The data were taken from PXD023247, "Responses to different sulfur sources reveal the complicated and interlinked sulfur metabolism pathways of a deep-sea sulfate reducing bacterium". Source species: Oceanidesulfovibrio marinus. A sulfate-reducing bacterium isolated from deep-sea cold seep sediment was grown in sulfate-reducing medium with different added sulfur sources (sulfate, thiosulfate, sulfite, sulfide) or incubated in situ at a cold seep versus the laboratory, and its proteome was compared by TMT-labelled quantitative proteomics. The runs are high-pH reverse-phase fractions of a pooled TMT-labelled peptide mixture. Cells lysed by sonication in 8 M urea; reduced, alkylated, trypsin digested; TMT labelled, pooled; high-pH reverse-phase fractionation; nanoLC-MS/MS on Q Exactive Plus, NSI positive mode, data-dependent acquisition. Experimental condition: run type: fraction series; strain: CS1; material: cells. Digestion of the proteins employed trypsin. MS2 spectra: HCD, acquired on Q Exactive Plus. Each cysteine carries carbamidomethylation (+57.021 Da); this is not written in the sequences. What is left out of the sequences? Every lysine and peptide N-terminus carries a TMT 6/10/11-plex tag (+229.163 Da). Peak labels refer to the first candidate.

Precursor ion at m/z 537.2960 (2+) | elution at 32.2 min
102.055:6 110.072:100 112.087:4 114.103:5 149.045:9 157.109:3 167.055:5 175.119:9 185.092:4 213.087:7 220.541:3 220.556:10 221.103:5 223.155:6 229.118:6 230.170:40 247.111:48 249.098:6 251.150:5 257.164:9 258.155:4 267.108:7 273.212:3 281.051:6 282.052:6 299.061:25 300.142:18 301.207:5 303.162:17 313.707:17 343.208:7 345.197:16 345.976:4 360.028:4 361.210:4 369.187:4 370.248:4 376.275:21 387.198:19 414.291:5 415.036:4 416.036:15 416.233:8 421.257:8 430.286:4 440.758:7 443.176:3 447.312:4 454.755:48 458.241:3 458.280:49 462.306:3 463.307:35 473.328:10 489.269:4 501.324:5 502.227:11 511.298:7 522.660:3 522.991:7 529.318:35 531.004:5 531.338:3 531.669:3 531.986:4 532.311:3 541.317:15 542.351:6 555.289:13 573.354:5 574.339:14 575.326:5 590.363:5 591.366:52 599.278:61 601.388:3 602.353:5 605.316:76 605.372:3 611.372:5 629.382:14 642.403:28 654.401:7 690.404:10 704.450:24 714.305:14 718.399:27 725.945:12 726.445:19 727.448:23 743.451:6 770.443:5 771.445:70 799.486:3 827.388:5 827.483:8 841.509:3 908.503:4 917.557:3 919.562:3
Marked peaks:
  247.111 y2+
  301.207 b1+
  414.291 b2+
  542.351 b4+
  629.382 b5+
  827.483 b7+
  611.372 b5-H2O+
  273.212 a1+
  601.388 a5+
  799.486 a7+
  230.170 intact tag
Peptide matches:
  ALGASPTPM (fair, 70%)
  another sequence or form (speculative, 30%)
Precursor neutral mass: 1072.577 Da